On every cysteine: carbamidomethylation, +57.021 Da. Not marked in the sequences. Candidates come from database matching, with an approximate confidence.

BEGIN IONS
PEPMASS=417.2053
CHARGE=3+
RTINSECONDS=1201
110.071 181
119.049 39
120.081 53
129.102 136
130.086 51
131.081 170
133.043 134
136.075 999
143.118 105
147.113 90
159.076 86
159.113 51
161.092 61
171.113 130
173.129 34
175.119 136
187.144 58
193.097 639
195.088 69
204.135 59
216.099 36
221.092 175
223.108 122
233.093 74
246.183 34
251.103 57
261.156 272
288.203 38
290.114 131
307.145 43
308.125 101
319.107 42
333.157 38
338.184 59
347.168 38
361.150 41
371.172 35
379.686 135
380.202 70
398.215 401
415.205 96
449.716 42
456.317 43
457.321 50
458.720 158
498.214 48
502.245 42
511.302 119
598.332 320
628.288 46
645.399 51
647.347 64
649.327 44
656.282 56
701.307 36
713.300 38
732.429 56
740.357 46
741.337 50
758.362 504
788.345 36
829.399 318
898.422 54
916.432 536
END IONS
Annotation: 110.071 -> imm H | 129.102 -> y1-H2O | 130.086 -> y1-NH3 | 131.081 -> y3 2+ | 133.043 -> imm C(cam) | 136.075 -> imm Y | 143.118 -> a2 | 147.113 -> y1 | 159.076 -> SA internal | 171.113 -> b2 | 193.097 -> GY-CO internal | 195.088 -> HG internal | 204.135 -> y2 | 221.092 -> GY internal | 223.108 -> YS-CO internal | 233.093 -> YS-H2O internal | 251.103 -> YS internal | 261.156 -> y3 | 290.114 -> GYS-H2O internal | 308.125 -> GYS internal | 319.107 -> SAC internal | 338.184 -> SLH internal | 371.172 -> y7-NH3 2+ | 379.686 -> y7 2+ | 380.202 -> y4-H2O | 398.215 -> y4 | 415.205 -> y8 2+ | 449.716 -> y9-H2O 2+ | 458.720 -> y9 2+ | 498.214 -> CSLH internal | 511.302 -> y5 | 598.332 -> y6 | 740.357 -> y7-H2O | 741.337 -> y7-NH3 | 758.362 -> y7 | 829.399 -> y8 | 898.422 -> y9-H2O | 916.432 -> y9
Possible peptides:
  LGYSACSLHGGK (confidence 0.99)
Elemental formula: C53H84N16O17S | Calculated monoisotopic mass: 1248.5921 Da | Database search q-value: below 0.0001 | From protein: RNA helicase (TGME49_298020, S8GUE5) | Order not shown by the fragments: L1-G2

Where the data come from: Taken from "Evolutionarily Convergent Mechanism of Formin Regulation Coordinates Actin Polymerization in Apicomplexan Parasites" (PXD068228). The biological material was derived from Toxoplasma gondii ME49. The study asks how formin 1 (FRM1) in Toxoplasma gondii is positioned at the parasite apex and regulated during the switch from intracellular replication to motility. Proteins bound to beads, likely co-purifying with FRM1, were identified by mass spectrometry; this revealed a complex with a protein methyltransferase. Cleavage enzyme: trypsin. Analysis was carried out on Orbitrap Eclipse.